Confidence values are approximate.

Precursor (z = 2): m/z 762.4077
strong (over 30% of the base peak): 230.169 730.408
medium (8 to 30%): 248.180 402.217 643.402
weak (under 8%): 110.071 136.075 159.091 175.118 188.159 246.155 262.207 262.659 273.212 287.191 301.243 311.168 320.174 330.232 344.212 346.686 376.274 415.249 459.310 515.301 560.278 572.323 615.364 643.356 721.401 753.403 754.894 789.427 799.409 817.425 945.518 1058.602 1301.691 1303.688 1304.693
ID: [TMT6plex]-GDLGASSPSM[Oxidation]K[TMT6plex], firm
Modified residues: a TMT 6/10/11-plex tag on the N-terminus, oxidation on M10 and a TMT 6/10/11-plex tag on K11; Formula: C58[13C]8H112N14[15N]2O22S; Monoisotopic mass: 1522.8067 Da; Bond coverage: 7 of 10; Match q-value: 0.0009; Protein's organism: Mus musculus; Precursor neutral mass: 1522.801 Da
Ions assigned: {"376.274": "y1 +K[TMT6plex]", "287.191": "b1 +[TMT6plex]-G", "402.217": "b2 +D", "515.301": "b3 +L", "572.323": "b4 +G", "643.356": "b5 +A", "817.425": "b7 +SS", "459.310": "y2-CH4SO", "945.518": "y8-CH4SO", "1058.602": "y9-CH4SO", "799.409": "b7-H2O", "615.364": "a5", "789.427": "a7", "730.408": "parent-CH4SO²⁺", "753.403": "parent-H2O²⁺", "230.169": "intact tag"}

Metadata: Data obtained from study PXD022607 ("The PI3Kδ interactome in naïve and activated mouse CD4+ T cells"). The sample is from Mus musculus. Experimental condition: material: CD4+ T cell blasts; extract: streptavidin affinity purification; mixed: p110δ-AviTag vs control pull-down, unstimulated vs TCR-stimulated. Proteins were proteolysed with trypsin. These are HCD spectra acquired on Q Exactive Plus.